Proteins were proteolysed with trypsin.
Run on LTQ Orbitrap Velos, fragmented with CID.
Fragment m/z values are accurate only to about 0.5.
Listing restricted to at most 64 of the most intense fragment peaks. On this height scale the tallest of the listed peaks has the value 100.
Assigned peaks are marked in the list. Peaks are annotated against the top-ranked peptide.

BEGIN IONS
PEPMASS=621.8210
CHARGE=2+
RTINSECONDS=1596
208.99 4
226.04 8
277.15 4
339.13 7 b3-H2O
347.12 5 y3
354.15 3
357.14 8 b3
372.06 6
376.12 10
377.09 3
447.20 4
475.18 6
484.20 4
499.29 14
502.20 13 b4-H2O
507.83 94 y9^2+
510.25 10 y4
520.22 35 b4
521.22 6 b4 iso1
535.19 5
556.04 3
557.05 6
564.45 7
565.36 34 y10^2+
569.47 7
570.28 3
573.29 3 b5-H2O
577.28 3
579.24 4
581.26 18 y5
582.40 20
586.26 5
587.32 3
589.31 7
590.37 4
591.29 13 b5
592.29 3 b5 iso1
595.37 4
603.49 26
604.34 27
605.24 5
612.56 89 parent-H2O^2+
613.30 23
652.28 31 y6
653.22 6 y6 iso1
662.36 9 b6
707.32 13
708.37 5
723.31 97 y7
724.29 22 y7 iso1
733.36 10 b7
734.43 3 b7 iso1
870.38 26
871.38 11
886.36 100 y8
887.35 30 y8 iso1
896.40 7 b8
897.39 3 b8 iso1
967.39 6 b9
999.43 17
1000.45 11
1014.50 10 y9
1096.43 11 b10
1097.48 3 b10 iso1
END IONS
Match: LDKYAAAYAEK - 99%
Modifications: none | Calculated mass: 1241.6292 Da | Error: -1.4 ppm | Bond coverage: 10 of 10 | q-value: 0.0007